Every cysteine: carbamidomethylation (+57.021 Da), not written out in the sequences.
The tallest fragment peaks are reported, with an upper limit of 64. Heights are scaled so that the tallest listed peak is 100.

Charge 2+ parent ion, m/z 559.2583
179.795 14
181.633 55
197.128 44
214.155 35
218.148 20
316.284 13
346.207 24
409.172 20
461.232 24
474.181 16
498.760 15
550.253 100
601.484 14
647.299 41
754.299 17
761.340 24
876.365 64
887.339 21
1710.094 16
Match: QLDNGEDGAAK
How sure: 99%
Modified residues: none
Molecular formula: C44H72N14O20
Monoisotopic mass: 1116.5047 Da
Precursor error: -2.4 ppm
Share of listed intensity explained: 60%
Bonds covered: 6 of 10
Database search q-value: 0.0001
From protein: DNA topoisomerase 2 (TOP2, P06786)
Residues: 263-273
Organism: Saccharomyces cerevisiae
Precursor neutral mass: 1116.502 Da
Order not fixed by the main ion series: Q1-L2, G5-E6, G8-A9, A10-K11
Peak annotations: a2 214.155; y2 218.148; y4 346.207; y5 461.232; parent-H2O++ 550.253; y7 647.299; b7-H2O 754.299; y8 761.340; y9 876.365

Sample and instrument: Origin (species): Saccharomyces cerevisiae. The sample: strain: BY4741; material: isolated vacuoles; genotype: vps35 deletion; time: stationary phase. Digestion protease: trypsin. The peptide ions were fragmented by HCD; the mass spectrometer was Orbitrap Eclipse.